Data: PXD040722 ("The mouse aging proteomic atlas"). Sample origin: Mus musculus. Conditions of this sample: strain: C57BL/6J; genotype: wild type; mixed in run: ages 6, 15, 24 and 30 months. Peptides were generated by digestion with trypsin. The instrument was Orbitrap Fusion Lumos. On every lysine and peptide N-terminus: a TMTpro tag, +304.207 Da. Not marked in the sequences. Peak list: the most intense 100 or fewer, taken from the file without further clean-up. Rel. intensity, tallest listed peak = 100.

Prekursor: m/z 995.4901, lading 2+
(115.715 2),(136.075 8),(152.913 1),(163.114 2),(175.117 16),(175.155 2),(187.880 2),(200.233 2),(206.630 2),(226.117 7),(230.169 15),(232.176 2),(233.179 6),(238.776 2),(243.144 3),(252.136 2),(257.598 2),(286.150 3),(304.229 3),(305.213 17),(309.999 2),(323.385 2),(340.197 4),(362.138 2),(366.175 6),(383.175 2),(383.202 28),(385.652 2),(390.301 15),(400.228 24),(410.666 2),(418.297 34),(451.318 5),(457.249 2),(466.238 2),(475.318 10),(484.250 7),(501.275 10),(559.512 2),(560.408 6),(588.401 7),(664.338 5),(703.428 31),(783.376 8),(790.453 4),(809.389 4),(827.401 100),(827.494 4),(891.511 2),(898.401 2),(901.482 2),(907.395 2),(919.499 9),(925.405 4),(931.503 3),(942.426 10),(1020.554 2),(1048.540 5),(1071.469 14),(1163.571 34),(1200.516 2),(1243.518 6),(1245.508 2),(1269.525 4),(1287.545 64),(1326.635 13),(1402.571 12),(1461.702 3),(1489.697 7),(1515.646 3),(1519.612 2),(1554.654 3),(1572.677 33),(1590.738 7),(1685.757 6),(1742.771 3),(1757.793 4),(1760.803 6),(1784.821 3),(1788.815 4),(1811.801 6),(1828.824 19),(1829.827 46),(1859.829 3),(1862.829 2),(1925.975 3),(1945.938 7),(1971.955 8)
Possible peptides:
* LGLDSEEDYYTPQR, probability 99%
Monoisotopic mass: 1988.9652 Da
Intensity explained: 71%
Backbone bonds with an ion: 12 of 13
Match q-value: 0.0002
Protein: Serine/threonine-protein kinase Nek9 (Nek9, Q8K1R7)
Location: 512-525
Precursor neutral mass: 1988.966 Da
Order not fixed by the main ion series: P12-Q13
What each peak is: 136.075 = imm. Y, 175.117 = y1, 226.117 = int(PQ), 286.150 = y2-NH3, 305.213 = whole tag, 383.202 = y3-NH3, 390.301 = a1, 400.228 = y3, 418.297 = b1, 475.318 = b2, 484.250 = y4-NH3, 501.275 = y4, 560.408 = a3, 588.401 = b3, 664.338 = y5, 703.428 = b4, 790.453 = b5, 809.389 = y6-H2O, 827.401 = y6, 891.511 = a6, 901.482 = b6-H2O, 919.499 = b6, 925.405 = y7-NH3, 942.426 = y7, 1020.554 = a7, 1048.540 = b7, 1071.469 = y8, 1163.571 = b8, 1200.516 = y9, 1269.525 = y10-H2O, 1287.545 = y10, 1326.635 = b9, 1402.571 = y11, 1461.702 = a10, 1489.697 = b10, 1515.646 = y12, 1554.654 = y13-H2O, 1572.677 = y13, 1590.738 = b11